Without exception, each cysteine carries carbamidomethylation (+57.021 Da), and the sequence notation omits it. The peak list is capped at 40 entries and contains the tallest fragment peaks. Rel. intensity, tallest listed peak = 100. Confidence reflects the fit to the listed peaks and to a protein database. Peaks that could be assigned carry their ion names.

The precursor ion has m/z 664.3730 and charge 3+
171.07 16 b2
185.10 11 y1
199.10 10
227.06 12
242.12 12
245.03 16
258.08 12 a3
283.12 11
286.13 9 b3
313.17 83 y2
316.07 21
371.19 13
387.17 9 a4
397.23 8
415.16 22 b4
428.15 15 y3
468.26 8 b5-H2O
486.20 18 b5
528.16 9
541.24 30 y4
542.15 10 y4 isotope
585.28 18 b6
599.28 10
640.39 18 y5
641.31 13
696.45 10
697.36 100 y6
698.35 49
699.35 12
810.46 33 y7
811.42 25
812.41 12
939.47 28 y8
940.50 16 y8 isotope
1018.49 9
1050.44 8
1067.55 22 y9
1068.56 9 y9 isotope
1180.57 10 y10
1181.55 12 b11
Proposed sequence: AVDEAVILLQEIGVLDQR[+10.0083], probability 0.99
Molecular formula: C81[13C]6H149N19[15N]4O29 | Precursor mass error: -0.1 ppm | Bond coverage: 15 of 17 | Precursor neutral mass: 1990.097 Da | Order not fixed by the main ion series: A1-V2

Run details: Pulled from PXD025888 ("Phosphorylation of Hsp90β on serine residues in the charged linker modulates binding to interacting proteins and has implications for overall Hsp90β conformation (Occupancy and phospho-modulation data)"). Derived from Homo sapiens. The spectra were recorded on Orbitrap Fusion. Fragments were measured at unit resolution, so match them within 0.5 m/z.